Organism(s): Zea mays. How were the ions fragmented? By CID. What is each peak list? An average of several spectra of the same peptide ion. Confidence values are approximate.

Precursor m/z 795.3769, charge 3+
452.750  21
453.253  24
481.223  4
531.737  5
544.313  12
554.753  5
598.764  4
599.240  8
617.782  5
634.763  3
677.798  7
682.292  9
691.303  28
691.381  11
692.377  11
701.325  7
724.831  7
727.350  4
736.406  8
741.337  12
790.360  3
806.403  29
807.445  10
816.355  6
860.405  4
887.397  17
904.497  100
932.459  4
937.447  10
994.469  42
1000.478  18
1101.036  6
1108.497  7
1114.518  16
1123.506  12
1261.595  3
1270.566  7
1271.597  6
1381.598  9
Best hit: VMHAYVDALNFEGMDFGQAIR (firm, 99%)
Formula: C106H158N28O31S2
Explained intensity: 38%
Cleavages seen: 11 of 20
Fragment assignments: y5 (544.313) | y6 (691.381) | b6 (701.325) | y7 (806.403) | b7 (816.355) | b8 (887.397) | y8 (937.447) | y9 (994.469) | b9 (1000.478) | b10 (1114.518) | y10 (1123.506) | b11 (1261.595) | y11 (1270.566)